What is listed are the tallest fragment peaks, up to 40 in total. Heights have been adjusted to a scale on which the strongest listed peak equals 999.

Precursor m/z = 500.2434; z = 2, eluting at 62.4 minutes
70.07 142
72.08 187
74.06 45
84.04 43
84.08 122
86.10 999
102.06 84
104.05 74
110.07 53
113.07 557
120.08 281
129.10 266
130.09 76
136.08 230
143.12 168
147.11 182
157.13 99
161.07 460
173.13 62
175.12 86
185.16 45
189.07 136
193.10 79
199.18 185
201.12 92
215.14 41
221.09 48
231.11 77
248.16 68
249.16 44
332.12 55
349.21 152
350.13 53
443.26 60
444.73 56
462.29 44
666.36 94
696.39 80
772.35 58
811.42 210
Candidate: GMDSFITTK
Conf.: 0.99
Modified residues: none; Elemental formula: C43H70N10O15S; Calculated monoisotopic mass: 998.4743 Da; Precursor error: -2.0 ppm; Share of listed intensity explained: 57%; Backbone bonds with an ion: 6 of 8; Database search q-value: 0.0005; Order taken from the database: G1-M2, S4-F5
Interpreted peaks: 74.06 [Imm-T], 84.08 [Imm-K-NH3], 86.10 [Imm-L/I], 104.05 [Imm-M], 120.08 [Imm-F], 129.10 [y1-H2O+], 130.09 [y1-NH3+], 147.11 [y1+], 161.07 [a2+], 189.07 [b2+], 215.14 [int(IT)], 248.16 [y2+], 332.12 [int(DSF-H2O)], 349.21 [y3+], 350.13 [int(DSF)], 462.29 [y4+], 696.39 [y6+], 811.42 [y7+]

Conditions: The digesting enzyme was trypsin.